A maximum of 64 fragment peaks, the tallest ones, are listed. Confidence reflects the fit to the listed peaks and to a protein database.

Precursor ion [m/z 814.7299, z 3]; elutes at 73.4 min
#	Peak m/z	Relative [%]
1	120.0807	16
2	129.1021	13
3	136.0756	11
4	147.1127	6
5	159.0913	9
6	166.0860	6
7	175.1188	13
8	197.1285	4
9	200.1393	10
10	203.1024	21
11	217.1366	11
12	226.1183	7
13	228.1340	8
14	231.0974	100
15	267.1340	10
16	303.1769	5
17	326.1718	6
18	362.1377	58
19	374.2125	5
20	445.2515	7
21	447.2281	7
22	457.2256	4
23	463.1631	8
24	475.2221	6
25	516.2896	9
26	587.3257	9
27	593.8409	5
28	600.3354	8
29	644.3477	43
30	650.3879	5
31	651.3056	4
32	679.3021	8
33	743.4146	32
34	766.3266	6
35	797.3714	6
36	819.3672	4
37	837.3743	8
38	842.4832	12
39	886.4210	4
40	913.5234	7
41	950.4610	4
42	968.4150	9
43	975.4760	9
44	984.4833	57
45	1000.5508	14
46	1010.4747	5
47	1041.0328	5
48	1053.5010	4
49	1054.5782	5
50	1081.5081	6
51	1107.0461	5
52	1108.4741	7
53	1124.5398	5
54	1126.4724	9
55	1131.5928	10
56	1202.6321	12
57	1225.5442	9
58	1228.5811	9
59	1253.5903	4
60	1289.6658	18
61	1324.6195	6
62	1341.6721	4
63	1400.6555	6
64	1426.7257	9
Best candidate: TEMIPVESEHSAMSAVVGAAAAGAR
How sure: confident
Mods: none | Mass error: -0.0 ppm | Bonds covered: 19 of 24 | Termini: one end was not made by the enzyme
Assignments: y1+ = 175.1188; int. PV = 197.1285; a2+ = 203.1024; int. VGA = 228.1340; b2+ = 231.0974; y3+ = 303.1769; int. PVE = 326.1718; b3+ = 362.1377; y4+ = 374.2125; y5+ = 445.2515; a4+ = 447.2281; b4+ = 475.2221; y6+ = 516.2896; y7+ = 587.3257; y8+ = 644.3477; int. PVESEH = 679.3021; y9+ = 743.4146; y10+ = 842.4832; y19++ = 886.4210; y11+ = 913.5234; y21-H2O++ = 975.4760; y21++ = 984.4833; y12+ = 1000.5508; y22++ = 1041.0328; y13+ = 1131.5928; y14+ = 1202.6321; y15+ = 1289.6658; y16+ = 1426.7257

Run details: The sample was prepared from Fervidobacterium pennivorans DSM 9078. Sample details: strain: DSM 9078; genome: CP003260. The enzyme used for digestion was trypsin. Acquisition was done on Orbitrap Exploris 480.